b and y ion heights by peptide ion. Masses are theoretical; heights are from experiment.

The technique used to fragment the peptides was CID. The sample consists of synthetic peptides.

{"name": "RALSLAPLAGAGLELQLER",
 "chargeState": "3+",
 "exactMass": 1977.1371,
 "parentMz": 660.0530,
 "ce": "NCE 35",
 "msms": [[876.007, 100, "y17²⁺"], [545.304, 18, "y4"], [578.820, 17, "y11²⁺"], [717.427, 15, "b15²⁺"], [902.520, 14, "b18²⁺"], [511.311, 12, "b11²⁺"], [781.457, 12, "b16²⁺"], [787.431, 10, "y6"], [837.999, 9, "b17²⁺"], [596.364, 9, "b13²⁺"], [417.246, 9, "y3"], [304.162, 7, "y2"], [539.822, 6, "b12²⁺"], [612.383, 6, "b6"], [957.536, 5, "y8"], [719.407, 5, "y14²⁺"], [819.465, 4, "y16²⁺"], [541.346, 4, "b5"], [893.557, 4, "b9"], [683.888, 3, "y13²⁺"], [475.793, 3, "b10²⁺"], [447.282, 3, "b9²⁺"], [543.301, 3, "y10²⁺"], [709.436, 3, "b7"], [228.146, 3, "b2"], [822.520, 3, "b8"], [900.515, 2, "y7"], [514.790, 2, "y9²⁺"], [271.176, 2, "b5²⁺"], [428.262, 2, "b4"], [341.230, 2, "b3"], [355.221, 2, "b7²⁺"], [1085.595, 2, "y10"], [1021.615, 2, "b11"], [450.761, 2, "y7²⁺"], [1078.637, 1, "b12"], [479.272, 1, "y8²⁺"], [950.578, 1, "b10"], [1028.573, 1, "y9"], [394.219, 1, "y6²⁺"], [1191.721, 1, "b13"], [911.525, 1, "y18²⁺"], [1156.632, 1, "y11"], [209.126, 1, "y3²⁺"], [273.156, 1, "y4²⁺"], [1320.763, 1, "b14"]]}

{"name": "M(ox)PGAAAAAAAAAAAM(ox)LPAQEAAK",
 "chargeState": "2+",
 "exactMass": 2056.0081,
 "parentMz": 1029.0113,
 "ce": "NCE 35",
 "msms": [[714.378, 100, "y7"], [1343.645, 83, "b16"], [1116.572, 67, "y11"], [1045.535, 59, "y10"], [1187.609, 58, "y12"], [1012.488, 51, "b13"], [941.451, 51, "b12"], [1258.646, 45, "y13"], [974.498, 42, "y9"], [827.462, 41, "y8"], [870.414, 38, "b11"], [1230.561, 37, "b15"], [1329.683, 36, "y14"], [1083.525, 34, "b14"], [799.377, 26, "b10"], [1400.720, 21, "y15"], [728.340, 20, "b9"], [1471.757, 15, "y16"], [657.302, 13, "b8"], [1542.794, 9, "y17"], [1639.793, 8, "b19"], [1768.836, 8, "b20"], [586.265, 6, "b7"], [418.230, 6, "y4"], [1839.873, 5, "b21"], [515.228, 4, "b6"], [1613.832, 4, "y18"], [955.494, 3, "y22²⁺"], [1511.734, 2, "b18"], [546.288, 2, "y5"], [878.457, 2, "y20²⁺"], [1910.910, 2, "b22"], [736.382, 2, "y16²⁺"], [1684.869, 2, "y19"], [444.191, 2, "b5"], [617.325, 2, "y6"], [1440.697, 2, "b17"], [771.901, 1, "y17²⁺"], [906.967, 1, "y21²⁺"], [373.154, 1, "b4"], [1755.906, 1, "y20"], [807.419, 1, "y18²⁺"], [289.187, 1, "y3"], [594.308, 1, "y12²⁺"], [665.345, 1, "y14²⁺"], [700.864, 1, "y15²⁺"], [558.790, 1, "y11²⁺"], [1909.980, 1, "y22"], [302.117, 1, "b3"]]}

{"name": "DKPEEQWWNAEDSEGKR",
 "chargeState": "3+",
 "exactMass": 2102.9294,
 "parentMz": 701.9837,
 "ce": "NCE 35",
 "msms": [[930.911, 100, "y15²⁺"], [1005.460, 5, "y9"], [691.337, 4, "y6"], [820.380, 4, "y7"], [576.310, 4, "y5"], [891.417, 4, "y8"], [596.273, 3, "y10²⁺"], [913.405, 3, "b7"], [882.385, 2, "y14²⁺"], [817.863, 2, "y13²⁺"], [503.233, 2, "y9²⁺"], [753.342, 2, "y12²⁺"], [244.129, 2, "b2"], [346.172, 2, "y6²⁺"], [599.267, 2, "b5"], [288.659, 2, "y5²⁺"], [1099.484, 2, "b8"], [489.278, 2, "y4"], [360.235, 1, "y3"], [642.786, 1, "b10²⁺"], [446.212, 1, "y8²⁺"], [727.326, 1, "b6"], [1191.539, 1, "y10"], [764.821, 1, "b12²⁺"], [607.267, 1, "b9²⁺"], [470.225, 1, "b4"], [245.143, 1, "y4²⁺"], [410.693, 1, "y7²⁺"], [341.182, 1, "b3"], [457.206, 1, "b7²⁺"], [965.416, 1, "b16²⁺"], [303.214, 1, "y2"], [300.137, 1, "b5²⁺"], [808.337, 1, "b13²⁺"], [1377.618, 1, "y11"], [1528.634, 1, "b12"], [1213.527, 1, "b9"], [1413.607, 1, "b11"], [872.858, 1, "b14²⁺"], [1284.564, 1, "b10"], [550.246, 1, "b8²⁺"], [364.167, 1, "b6²⁺"], [707.307, 1, "b11²⁺"], [1505.677, 1, "y12"], [1744.708, 1, "b14"], [994.958, 1, "y16²⁺"]]}

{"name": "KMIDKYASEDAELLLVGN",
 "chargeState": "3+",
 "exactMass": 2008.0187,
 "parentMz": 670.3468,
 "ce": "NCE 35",
 "msms": [[910.479, 100, "b16²⁺"], [860.945, 54, "b15²⁺"], [938.990, 39, "b17²⁺"], [804.403, 27, "b14²⁺"], [626.798, 11, "b11²⁺"], [402.235, 6, "y4"], [747.861, 5, "b13²⁺"], [289.151, 4, "y3"], [691.319, 2, "b12²⁺"], [515.319, 2, "y5"], [628.403, 2, "y6"], [190.082, 1, "y2"], [591.279, 1, "b10²⁺"], [616.349, 1, "b5"], [757.445, 1, "y7"], [850.449, 1, "b7"], [875.449, 1, "y16²⁺"], [469.244, 1, "b8²⁺"], [488.254, 1, "b4"], [533.766, 1, "b9²⁺"], [779.412, 1, "b6"], [828.483, 1, "y8"], [373.227, 1, "b3"], [761.393, 1, "y14²⁺"], [1066.524, 1, "b9"], [818.907, 1, "y15²⁺"], [937.481, 1, "b8"], [943.509, 1, "y9"], [390.210, 1, "b6²⁺"], [1181.551, 1, "b10"], [260.143, 1, "b2"], [1159.584, 1, "y11"], [1072.552, 1, "y10"], [1230.621, 1, "y12"], [1521.780, 1, "y14"], [1607.799, 1, "b14"], [1252.588, 1, "b11"], [187.117, 1, "b3²⁺"]]}

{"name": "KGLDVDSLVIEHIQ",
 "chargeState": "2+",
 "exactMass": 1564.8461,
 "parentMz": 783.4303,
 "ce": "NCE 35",
 "msms": [[653.854, 100, "b12²⁺"], [710.396, 85, "b13²⁺"], [1169.641, 30, "b11"], [639.346, 16, "y5"], [1040.599, 15, "b10"], [927.515, 15, "b9"], [628.330, 9, "b6"], [938.531, 8, "y8"], [1306.700, 7, "b12"], [1152.626, 7, "y10"], [738.414, 6, "y6"], [1053.557, 6, "y9"], [828.446, 5, "b8"], [397.219, 5, "y3"], [526.262, 4, "y4"], [414.235, 4, "b4"], [719.383, 4, "y13²⁺"], [1437.758, 3, "y13"], [513.303, 3, "b5"], [1419.784, 2, "b13"], [715.362, 2, "b7"], [585.324, 2, "b11²⁺"], [851.499, 2, "y7"], [1267.653, 1, "y11"], [260.160, 1, "y2"], [464.261, 1, "b9²⁺"], [520.803, 1, "b10²⁺"], [634.330, 1, "y11²⁺"], [527.282, 1, "y9²⁺"], [299.208, 1, "b3"], [1380.737, 1, "y12"], [690.872, 1, "y12²⁺"], [426.253, 1, "y7²⁺"], [358.185, 1, "b7²⁺"]]}

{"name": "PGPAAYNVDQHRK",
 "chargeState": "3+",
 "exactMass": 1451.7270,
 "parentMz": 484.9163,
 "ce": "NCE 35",
 "msms": [[649.834, 100, "y11²⁺"], [678.344, 91, "y12²⁺"], [601.307, 18, "y10²⁺"], [565.789, 14, "y9²⁺"], [530.270, 10, "y8²⁺"], [568.331, 7, "y4"], [653.818, 7, "b12²⁺"], [284.669, 7, "y4²⁺"], [683.358, 7, "y5"], [155.081, 6, "b2"], [394.208, 6, "b5"], [885.410, 5, "b9"], [440.273, 5, "y3"], [557.272, 4, "b6"], [323.171, 3, "b4"], [671.315, 3, "b7"], [448.738, 2, "y7²⁺"], [303.214, 2, "y2"], [342.183, 2, "y5²⁺"], [782.427, 1, "y6"], [391.717, 1, "y6²⁺"], [770.383, 1, "b8"], [252.134, 1, "b3"], [575.767, 1, "b11²⁺"], [896.470, 1, "y7"], [220.640, 1, "y3²⁺"], [147.113, 1, "y1"], [1059.533, 1, "y8"], [1013.469, 1, "b10"], [1130.570, 1, "y9"], [1201.607, 1, "y10"]]}